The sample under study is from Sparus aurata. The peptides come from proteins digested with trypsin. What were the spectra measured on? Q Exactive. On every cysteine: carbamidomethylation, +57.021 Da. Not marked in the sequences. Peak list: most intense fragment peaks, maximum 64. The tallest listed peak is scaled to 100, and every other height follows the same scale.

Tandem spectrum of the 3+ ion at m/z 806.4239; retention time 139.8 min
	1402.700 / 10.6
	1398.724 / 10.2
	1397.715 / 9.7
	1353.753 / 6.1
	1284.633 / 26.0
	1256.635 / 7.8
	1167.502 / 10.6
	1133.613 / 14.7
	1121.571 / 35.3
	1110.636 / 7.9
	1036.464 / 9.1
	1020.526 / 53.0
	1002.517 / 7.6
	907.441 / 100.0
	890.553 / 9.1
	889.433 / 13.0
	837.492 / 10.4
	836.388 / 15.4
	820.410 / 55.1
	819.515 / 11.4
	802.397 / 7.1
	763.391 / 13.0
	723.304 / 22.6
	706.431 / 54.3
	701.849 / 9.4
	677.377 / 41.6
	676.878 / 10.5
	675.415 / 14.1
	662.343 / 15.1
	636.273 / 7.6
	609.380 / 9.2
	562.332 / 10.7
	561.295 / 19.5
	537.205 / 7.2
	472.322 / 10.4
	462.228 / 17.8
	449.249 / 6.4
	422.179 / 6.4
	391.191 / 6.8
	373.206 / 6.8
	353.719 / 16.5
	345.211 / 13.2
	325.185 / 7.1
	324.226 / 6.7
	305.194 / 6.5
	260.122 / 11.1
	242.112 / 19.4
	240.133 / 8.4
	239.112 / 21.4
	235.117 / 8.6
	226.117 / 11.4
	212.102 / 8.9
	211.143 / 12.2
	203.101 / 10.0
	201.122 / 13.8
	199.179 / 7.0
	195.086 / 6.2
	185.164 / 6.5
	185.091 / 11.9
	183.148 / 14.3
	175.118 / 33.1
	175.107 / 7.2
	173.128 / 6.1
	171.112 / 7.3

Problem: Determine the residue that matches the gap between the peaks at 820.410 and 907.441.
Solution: Observed 87.031, residue mass 87.032, matched to serine (S).

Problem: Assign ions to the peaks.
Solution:
ion	m/z
internal-VA	171.112
internal-LS-CO	173.128
internal-TT-CO	175.107
y1	175.118
internal-PL-CO	183.148
internal-TT-H2O	185.091
internal-LS	201.122
internal-TT	203.101
internal-PL	211.143
internal-HP	235.117
b2	239.112
internal-GTT-H2O	242.112
internal-GTT	260.122
internal-PLL	324.226
internal-TTVA	373.206
y3	391.191
b4	449.249
y4	462.228
y5	561.295
b5	562.332
y6	662.343
b6	675.415
y7	763.391
y8-H2O	802.397
y8	820.410
y9-H2O	889.433
y9	907.441
y10-H2O	1002.517
y10	1020.526
b12	1121.571
y11	1133.613
a13	1256.635
b13	1284.633
b14	1397.715
b14 isotope	1398.724

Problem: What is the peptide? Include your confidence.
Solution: THPLLLMSGGGGYLLSGTTVATDR
Match probability: 0.99

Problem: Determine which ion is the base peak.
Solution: That's y9 at m/z 907.441, in other words the last 9 residues (SGTTVATDR), charge 1+.

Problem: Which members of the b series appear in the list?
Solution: b2, b4, b5, b6, b12, b13 and b14.

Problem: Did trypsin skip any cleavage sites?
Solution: No, none.

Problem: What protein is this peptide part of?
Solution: tRNA (adenine(58)-N(1))-methyltransferase non-catalytic subunit TRM6 (TRMT6, A0A671U5F9), residues 423 to 446.